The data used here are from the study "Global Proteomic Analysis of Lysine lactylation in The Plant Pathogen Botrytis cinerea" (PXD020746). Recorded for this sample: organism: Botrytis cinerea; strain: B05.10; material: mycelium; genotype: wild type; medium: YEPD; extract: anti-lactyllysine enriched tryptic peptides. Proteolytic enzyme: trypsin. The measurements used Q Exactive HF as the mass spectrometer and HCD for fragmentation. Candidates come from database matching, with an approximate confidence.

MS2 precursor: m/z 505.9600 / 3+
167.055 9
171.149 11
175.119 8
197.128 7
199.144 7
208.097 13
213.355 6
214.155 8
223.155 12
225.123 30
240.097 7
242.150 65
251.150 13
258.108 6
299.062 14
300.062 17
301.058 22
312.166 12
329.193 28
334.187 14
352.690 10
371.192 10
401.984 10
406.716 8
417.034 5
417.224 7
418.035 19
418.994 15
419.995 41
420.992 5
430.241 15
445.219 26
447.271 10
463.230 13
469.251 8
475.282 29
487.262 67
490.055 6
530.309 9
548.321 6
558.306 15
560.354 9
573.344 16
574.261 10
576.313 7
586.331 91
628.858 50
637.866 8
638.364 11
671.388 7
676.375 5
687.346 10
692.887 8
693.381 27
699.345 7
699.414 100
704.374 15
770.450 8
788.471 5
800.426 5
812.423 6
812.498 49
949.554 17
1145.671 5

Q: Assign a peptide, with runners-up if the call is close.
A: LQEPVHIIVGTPGR (prob. 99%)

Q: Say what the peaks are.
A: y1 175.119; int PV 197.128; a2 214.155; int HI-CO 223.155; b2-NH3 225.123; int QE-H2O 240.097; b2 242.150; int HI 251.150; int QE 258.108; y3-NH3 312.166; y3 329.193; int PVH 334.187; b6++ 352.690; b3 371.192; y4 430.241; int PVHI 447.271; int EPVH 463.230; y5-H2O 469.251; y9++ 475.282; y5 487.262; int PVHII 560.354; y11++ 573.344; y6 586.331; y12-H2O++ 628.858; y12++ 637.866; y12++ iso1 638.364; a6 676.375; b6-NH3 687.346; y13-H2O++ 692.887; y13-NH3++ 693.381; y7 699.414; b6 704.374; b7-NH3 800.426; y8 812.498; y9 949.554; y11 1145.671

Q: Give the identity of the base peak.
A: Assignment for m/z 699.414: y7, i.e. the last 7 residues (IVGTPGR), charge 1+.

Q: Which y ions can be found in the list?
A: y1, y3, y4, y5, y6, y7, y8, y9, y11 and y12.

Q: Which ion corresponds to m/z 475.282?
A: That's y9++ at m/z 475.282, in other words the last 9 residues (HIIVGTPGR), charge 2+.